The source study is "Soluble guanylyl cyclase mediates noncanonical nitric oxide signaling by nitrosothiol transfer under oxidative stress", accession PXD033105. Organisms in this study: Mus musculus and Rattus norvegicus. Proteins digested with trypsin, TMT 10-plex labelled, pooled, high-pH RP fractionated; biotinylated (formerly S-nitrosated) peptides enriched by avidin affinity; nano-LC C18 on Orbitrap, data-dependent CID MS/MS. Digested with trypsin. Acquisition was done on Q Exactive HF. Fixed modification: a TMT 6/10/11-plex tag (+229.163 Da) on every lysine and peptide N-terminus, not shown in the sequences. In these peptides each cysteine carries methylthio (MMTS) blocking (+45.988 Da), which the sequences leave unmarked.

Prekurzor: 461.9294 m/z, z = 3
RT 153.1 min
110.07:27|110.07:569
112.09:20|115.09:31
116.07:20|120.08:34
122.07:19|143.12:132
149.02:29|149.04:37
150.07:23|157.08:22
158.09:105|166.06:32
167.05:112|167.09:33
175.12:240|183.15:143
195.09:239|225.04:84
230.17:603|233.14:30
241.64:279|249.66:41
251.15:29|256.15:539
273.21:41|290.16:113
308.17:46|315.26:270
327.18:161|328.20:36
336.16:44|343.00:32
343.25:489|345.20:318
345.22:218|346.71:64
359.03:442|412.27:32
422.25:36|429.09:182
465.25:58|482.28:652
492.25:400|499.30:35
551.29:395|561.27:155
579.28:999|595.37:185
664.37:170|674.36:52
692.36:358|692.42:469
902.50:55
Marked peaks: 110.07: imm. H | 112.09: imm. R-NH3 | 158.09: y1-NH3 | 167.09: internal-HG-CO | 175.12: y1 | 195.09: internal-HG | 230.17: whole tag | 241.64: y4^2 | 251.15: internal-IH | 308.17: internal-IHG | 315.26: a1 | 328.20: y3-NH3 | 343.25: b1 | 345.22: y3 | 346.71: y6^2 | 465.25: y4-NH3 | 482.28: y4 | 492.25: b2 | 551.29: a3 | 561.27: b3-H2O | 579.28: b3 | 595.37: y5 | 664.37: a4 | 674.36: b4-H2O | 692.36: b4 | 692.42: y6 | 902.50: b6
Candidate sequences:
1. LCSIPIHGIR (confidence 99%)
Modified residues: only the fixed ones; Elemental formula: C58[13C]4H107N16[15N]O14S2; Calculated mass: 1382.7729 Da; Share of listed intensity explained: 72%; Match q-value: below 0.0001; Observed mass: 1382.766 Da; Order taken from the database: G8-I9